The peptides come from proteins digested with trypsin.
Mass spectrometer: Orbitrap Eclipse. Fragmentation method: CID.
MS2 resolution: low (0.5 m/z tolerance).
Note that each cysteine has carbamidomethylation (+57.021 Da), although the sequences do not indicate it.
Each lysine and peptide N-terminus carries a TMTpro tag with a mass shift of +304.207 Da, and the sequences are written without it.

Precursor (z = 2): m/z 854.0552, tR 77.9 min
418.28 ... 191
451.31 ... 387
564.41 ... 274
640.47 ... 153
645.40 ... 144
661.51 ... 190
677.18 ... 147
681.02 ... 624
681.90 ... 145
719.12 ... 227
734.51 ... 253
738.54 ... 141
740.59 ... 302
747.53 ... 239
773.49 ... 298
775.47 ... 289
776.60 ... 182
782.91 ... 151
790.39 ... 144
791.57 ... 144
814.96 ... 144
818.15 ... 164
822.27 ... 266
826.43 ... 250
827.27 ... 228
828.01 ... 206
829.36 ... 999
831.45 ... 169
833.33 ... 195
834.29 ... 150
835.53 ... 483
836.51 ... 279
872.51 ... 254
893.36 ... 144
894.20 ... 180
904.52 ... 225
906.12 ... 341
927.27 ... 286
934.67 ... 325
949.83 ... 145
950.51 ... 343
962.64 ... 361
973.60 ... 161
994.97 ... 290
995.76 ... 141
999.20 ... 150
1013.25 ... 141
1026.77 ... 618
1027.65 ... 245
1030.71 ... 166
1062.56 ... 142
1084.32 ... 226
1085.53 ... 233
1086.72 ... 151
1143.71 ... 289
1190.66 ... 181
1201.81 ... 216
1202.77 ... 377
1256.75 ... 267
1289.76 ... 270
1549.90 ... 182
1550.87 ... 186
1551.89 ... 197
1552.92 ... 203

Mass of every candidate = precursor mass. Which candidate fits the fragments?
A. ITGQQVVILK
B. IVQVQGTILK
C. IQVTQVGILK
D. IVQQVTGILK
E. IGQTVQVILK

D = IVQQVTGILK. Matched b and y ions: 10 for A, 13 for B, 13 for C, 17 for D and 11 for E.

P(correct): 99%
Fragment annotation: 418.28 [b1], 451.31 [y1], 564.41 [y2], 645.40 [b3], 734.51 [y4], 773.49 [b4], 835.53 [y5], 836.51 [y5 13C], 872.51 [b5], 934.67 [y6], 973.60 [b6], 1030.71 [b7], 1062.56 [y7], 1143.71 [b8], 1190.66 [y8], 1256.75 [b9], 1289.76 [y9]